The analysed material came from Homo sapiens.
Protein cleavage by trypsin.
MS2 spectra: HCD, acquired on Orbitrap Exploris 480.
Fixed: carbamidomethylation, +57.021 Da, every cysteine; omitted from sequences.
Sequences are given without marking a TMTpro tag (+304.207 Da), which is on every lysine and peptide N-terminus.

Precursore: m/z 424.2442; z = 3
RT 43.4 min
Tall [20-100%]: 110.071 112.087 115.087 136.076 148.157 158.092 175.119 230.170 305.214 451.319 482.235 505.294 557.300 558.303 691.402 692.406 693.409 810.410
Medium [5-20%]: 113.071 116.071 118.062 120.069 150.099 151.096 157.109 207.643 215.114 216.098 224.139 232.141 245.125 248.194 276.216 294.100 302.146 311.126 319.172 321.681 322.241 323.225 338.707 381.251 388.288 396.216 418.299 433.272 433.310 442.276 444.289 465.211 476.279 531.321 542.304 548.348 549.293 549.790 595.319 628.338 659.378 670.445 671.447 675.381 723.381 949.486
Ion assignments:
- 175.119: y1
- 319.172: y3
- 482.235: y4
- 595.319: y5
- 723.381: y6
- 810.410: y7
- 548.348: b2
- 338.707: b3 2+
- 505.294: b6 2+
- 157.109: y1-H2O
- 158.092: y1-NH3
- 245.125: y2-NH3
- 302.146: y3-NH3
- 465.211: y4-NH3
- 531.321: b2-NH3
- 659.378: b3-NH3
- 112.087: immonium R-NH3
- 136.076: immonium Y
- 305.214: cleaved tag
Assignment: RSQIYGSR (0.99)
PTMs: only the fixed ones; Monoisotopic mass: 1269.7114 Da; Matched intensity: 38%; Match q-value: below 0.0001; Protein match: X-ray repair cross-complementing protein 6 (XRCC6, P12956); Measured neutral mass: 1269.711 Da; Residues the ladder does not order: none